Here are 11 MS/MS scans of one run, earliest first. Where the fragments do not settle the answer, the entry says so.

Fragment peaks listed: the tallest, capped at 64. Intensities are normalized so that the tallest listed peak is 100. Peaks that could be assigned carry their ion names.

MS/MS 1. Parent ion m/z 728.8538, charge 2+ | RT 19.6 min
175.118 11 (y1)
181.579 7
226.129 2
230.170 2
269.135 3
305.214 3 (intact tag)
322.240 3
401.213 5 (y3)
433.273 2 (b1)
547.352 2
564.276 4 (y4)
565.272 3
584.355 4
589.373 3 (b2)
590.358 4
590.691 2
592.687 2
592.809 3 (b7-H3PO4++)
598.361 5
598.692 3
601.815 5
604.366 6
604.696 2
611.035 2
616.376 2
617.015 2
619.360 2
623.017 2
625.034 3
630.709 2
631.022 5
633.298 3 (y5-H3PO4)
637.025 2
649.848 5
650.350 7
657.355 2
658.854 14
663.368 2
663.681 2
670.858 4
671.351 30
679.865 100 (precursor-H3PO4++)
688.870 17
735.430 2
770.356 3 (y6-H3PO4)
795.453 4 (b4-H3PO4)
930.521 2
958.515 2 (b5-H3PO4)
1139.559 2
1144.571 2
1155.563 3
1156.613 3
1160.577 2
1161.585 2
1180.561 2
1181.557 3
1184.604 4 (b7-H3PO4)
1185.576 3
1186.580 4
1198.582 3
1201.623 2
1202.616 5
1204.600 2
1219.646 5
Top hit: (tmtpro)-QRHS(ph)YPER (0.99)

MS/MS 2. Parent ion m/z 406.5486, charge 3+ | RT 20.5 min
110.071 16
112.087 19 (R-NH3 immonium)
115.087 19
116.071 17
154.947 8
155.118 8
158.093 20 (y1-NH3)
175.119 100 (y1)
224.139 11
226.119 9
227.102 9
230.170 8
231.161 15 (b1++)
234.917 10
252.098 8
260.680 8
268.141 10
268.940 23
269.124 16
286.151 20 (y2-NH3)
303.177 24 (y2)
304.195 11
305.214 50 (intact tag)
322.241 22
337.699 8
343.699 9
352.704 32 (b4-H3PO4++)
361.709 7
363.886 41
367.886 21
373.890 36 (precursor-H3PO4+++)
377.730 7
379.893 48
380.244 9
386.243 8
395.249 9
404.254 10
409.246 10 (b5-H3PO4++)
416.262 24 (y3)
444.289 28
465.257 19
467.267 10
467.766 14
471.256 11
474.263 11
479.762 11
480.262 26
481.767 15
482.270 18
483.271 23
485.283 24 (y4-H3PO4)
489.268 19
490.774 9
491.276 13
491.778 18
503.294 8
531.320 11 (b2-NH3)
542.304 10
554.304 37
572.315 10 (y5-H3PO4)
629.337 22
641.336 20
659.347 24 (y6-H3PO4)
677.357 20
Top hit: (tmtpro)-RSSS(ph)LQR (0.50) / (tmtpro)-RSS(ph)SLQR (0.45)
Same sequence; the site is what is uncertain.

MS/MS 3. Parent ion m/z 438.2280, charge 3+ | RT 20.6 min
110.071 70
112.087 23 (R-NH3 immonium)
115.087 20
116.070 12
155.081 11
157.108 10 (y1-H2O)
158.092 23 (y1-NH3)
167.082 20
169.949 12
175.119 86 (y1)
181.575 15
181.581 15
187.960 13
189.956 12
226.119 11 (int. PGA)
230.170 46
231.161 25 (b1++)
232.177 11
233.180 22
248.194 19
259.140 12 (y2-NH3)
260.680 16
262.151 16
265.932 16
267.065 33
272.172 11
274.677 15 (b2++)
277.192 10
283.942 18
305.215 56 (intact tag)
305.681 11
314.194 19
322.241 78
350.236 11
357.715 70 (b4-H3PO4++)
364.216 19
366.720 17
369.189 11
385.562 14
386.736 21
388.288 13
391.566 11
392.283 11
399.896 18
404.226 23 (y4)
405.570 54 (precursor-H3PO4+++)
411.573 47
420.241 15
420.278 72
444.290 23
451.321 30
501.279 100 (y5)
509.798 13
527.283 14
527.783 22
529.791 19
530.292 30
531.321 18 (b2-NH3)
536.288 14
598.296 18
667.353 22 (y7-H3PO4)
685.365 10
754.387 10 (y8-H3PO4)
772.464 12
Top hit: (tmtpro)-RSPS(ph)PGATR (0.95) / (tmtpro)-RS(ph)PSPGATR (0.05)
Same sequence; the site is what is uncertain.

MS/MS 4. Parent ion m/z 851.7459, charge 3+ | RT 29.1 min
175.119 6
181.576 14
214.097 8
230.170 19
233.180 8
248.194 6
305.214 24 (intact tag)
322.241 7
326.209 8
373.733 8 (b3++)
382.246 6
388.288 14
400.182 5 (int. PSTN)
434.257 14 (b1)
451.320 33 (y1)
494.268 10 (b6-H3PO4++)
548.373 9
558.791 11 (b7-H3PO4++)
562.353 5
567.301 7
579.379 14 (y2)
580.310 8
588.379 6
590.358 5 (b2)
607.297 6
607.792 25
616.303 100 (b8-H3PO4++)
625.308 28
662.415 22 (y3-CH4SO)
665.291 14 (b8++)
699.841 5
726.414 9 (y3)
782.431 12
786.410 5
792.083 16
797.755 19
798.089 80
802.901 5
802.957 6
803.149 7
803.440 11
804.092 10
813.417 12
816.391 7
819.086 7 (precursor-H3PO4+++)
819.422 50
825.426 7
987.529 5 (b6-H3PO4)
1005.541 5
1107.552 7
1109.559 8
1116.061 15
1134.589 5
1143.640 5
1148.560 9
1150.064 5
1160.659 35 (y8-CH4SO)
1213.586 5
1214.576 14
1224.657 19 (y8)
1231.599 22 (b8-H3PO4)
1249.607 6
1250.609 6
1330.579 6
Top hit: (tmtpro)-ERRDGS(ph)EDPSTNVM(ox)QK(tmtpro) (0.99)

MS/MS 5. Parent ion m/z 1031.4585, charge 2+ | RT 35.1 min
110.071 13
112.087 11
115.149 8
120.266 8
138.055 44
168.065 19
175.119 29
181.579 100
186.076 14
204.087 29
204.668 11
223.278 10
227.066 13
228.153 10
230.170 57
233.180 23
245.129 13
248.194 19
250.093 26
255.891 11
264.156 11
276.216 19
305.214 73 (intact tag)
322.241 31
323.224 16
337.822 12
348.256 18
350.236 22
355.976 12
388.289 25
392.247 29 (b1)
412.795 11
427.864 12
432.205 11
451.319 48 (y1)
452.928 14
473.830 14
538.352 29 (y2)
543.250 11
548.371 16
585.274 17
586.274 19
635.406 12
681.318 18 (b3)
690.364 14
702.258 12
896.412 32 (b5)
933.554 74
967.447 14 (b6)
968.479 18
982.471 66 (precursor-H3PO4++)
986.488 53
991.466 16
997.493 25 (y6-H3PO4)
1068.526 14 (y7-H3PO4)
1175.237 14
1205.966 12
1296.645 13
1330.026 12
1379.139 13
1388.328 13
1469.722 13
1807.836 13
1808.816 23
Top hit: (tmtpro)-SEC(cam)SQAS(ph)C(cam)TESK(tmtpro) (0.50) / (tmtpro)-SEC(cam)SQASC(cam)T(ph)ESK(tmtpro) (0.45)
Same sequence; the site is what is uncertain.

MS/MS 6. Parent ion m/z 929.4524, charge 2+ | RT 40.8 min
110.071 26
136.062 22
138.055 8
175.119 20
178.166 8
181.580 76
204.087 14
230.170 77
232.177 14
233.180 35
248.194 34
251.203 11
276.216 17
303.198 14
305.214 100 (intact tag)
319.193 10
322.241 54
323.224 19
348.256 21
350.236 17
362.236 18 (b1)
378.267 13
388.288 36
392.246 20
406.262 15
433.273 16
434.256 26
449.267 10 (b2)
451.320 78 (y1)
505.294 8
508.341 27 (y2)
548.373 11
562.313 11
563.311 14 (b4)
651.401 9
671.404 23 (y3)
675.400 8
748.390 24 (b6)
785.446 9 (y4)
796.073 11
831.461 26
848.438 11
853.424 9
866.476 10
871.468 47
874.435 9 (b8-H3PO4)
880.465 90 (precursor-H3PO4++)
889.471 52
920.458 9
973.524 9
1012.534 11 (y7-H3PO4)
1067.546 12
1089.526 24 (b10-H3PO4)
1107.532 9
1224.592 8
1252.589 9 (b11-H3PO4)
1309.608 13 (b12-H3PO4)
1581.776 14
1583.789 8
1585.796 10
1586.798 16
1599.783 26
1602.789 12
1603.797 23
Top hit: (tmtpro)-GSGGGQGS(ph)TNYGK(tmtpro) (0.80) / (tmtpro)-GSGGGQGST(ph)NYGK(tmtpro) (0.20)
Same sequence; the site is what is uncertain.

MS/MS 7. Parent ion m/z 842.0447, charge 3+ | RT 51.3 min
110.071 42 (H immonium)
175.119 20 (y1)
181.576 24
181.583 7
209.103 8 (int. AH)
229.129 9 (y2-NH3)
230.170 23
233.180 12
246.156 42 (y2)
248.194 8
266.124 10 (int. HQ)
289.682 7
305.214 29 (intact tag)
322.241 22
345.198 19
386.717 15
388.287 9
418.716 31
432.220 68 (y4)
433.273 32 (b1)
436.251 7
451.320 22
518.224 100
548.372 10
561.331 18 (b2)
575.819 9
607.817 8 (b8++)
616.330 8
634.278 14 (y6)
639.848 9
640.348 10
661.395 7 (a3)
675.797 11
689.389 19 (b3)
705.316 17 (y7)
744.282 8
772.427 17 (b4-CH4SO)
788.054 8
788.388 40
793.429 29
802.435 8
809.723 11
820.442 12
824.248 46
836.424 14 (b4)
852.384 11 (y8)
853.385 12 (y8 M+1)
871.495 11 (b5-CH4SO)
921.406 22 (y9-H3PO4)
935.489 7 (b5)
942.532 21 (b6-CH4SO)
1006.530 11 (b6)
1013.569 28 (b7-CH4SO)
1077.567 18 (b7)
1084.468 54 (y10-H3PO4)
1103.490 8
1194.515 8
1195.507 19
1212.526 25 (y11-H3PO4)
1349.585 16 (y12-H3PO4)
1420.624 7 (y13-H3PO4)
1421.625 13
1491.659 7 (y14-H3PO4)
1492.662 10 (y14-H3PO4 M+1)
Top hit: (tmtpro)-QQQM(ox)VAAHQYS(ph)FASDGEAR (0.99)

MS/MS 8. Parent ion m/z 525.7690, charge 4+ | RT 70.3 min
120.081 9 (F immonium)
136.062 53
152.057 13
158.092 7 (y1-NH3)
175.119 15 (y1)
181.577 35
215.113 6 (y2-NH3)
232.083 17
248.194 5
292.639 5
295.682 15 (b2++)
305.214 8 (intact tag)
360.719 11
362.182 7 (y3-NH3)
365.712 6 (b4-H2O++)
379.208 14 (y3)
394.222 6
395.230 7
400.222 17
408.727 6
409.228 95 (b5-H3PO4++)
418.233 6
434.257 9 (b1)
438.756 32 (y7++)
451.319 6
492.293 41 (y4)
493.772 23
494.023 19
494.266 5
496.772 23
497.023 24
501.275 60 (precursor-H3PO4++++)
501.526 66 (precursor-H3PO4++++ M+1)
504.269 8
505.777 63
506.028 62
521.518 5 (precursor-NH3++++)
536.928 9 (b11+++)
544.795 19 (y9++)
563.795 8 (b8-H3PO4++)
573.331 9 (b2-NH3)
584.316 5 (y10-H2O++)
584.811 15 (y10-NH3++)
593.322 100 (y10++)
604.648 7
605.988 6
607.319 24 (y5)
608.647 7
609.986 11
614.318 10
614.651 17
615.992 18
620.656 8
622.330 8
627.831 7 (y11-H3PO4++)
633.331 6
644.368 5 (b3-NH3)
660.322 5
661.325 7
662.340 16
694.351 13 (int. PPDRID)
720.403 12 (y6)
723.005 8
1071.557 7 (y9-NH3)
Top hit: (tmtpro)-ERASS(ph)PPDRIDIFGR (0.75) / (tmtpro)-ERAS(ph)SPPDRIDIFGR (0.20)
Same sequence; the site is what is uncertain.

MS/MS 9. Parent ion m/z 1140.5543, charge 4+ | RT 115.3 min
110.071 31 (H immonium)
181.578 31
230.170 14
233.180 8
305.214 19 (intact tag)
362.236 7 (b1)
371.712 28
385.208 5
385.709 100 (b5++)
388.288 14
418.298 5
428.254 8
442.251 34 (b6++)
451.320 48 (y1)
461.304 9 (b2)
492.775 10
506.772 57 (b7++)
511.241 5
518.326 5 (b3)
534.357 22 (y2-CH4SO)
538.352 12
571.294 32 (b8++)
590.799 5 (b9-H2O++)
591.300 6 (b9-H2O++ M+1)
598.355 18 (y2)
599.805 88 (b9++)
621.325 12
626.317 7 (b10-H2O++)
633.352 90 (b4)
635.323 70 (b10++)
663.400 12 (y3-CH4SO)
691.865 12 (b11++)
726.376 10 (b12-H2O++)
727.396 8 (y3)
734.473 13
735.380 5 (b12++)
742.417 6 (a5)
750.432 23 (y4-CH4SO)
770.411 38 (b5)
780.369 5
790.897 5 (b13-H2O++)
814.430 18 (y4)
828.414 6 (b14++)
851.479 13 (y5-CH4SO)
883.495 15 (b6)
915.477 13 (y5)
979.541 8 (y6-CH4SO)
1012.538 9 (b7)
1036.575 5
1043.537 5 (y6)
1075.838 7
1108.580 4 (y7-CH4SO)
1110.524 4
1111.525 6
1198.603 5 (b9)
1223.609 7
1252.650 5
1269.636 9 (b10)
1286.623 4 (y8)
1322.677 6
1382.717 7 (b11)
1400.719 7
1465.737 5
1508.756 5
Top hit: (tmtpro)-GVGDHLEEGALSEGPGVELLRVDS(ph)TEEINEQTSEM(ox)K(tmtpro) (0.45) / (tmtpro)-GVGDHLEEGALS(ph)EGPGVELLRVDSTEEINEQTSEM(ox)K(tmtpro) (0.30) / (tmtpro)-GVGDHLEEGALSEGPGVELLRVDST(ph)EEINEQTSEM(ox)K(tmtpro) (0.20)
Same sequence; the site is what is uncertain.

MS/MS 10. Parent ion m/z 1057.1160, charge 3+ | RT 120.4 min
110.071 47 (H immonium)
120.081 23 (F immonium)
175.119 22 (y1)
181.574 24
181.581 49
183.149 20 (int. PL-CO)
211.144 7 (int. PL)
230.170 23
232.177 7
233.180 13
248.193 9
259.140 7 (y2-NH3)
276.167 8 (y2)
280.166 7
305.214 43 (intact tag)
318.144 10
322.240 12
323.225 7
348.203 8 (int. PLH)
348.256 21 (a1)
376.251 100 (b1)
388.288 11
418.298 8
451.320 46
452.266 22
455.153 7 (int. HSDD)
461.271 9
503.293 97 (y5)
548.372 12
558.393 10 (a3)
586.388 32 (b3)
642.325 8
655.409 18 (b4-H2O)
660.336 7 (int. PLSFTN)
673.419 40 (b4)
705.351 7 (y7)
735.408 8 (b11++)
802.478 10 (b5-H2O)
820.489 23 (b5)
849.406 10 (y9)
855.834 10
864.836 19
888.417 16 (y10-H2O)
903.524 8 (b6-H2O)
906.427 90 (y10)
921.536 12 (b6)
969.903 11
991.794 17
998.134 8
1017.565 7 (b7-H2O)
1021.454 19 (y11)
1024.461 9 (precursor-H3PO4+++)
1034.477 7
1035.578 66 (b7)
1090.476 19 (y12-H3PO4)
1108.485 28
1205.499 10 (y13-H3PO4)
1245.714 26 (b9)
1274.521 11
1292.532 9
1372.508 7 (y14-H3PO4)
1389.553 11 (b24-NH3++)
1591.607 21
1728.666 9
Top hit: (tmtpro)-APLSFTNPLHSDDS(ph)DS(ph)DGGSSDGAVTR (0.45) / (tmtpro)-APLSFTNPLHS(ph)DDSDS(ph)DGGSSDGAVTR (0.30) / (tmtpro)-APLSFTNPLHS(ph)DDS(ph)DSDGGSSDGAVTR (0.25)
Same sequence; the site is what is uncertain.

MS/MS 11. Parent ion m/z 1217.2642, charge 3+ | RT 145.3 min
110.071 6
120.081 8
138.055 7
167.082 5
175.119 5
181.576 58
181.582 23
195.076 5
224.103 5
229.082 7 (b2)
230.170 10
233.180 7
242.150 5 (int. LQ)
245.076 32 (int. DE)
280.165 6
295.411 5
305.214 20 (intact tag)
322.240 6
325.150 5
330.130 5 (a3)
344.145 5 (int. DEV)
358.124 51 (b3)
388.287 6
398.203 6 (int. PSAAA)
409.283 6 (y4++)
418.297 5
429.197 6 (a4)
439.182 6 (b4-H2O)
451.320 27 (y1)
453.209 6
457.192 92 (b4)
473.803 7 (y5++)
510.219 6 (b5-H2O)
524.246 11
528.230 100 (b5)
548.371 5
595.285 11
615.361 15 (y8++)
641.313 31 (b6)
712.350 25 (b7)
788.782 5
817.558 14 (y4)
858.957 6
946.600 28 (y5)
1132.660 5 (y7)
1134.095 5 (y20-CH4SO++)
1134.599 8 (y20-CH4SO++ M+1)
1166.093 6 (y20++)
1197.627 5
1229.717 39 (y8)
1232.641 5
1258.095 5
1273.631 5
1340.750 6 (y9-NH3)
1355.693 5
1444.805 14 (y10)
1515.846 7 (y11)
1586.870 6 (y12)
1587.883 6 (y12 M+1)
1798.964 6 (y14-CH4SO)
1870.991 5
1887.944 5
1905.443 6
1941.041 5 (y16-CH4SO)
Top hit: (ac)-ADEVALALQAAGS(ph)PSAAAAM(ox)EAASQPADEPLRK(tmtpro) (0.85)

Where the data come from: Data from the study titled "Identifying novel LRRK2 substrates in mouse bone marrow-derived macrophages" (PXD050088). Derived from Mus musculus. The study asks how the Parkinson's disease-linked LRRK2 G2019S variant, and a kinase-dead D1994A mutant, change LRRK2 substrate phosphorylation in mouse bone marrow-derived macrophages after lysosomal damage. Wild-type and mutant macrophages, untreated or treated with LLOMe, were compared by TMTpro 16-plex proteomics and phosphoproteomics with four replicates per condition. Experimental condition: material: bone marrow-derived macrophages. enzyme=trypsin. Mass spectrometer: Orbitrap Eclipse. Fragmentation method: HCD.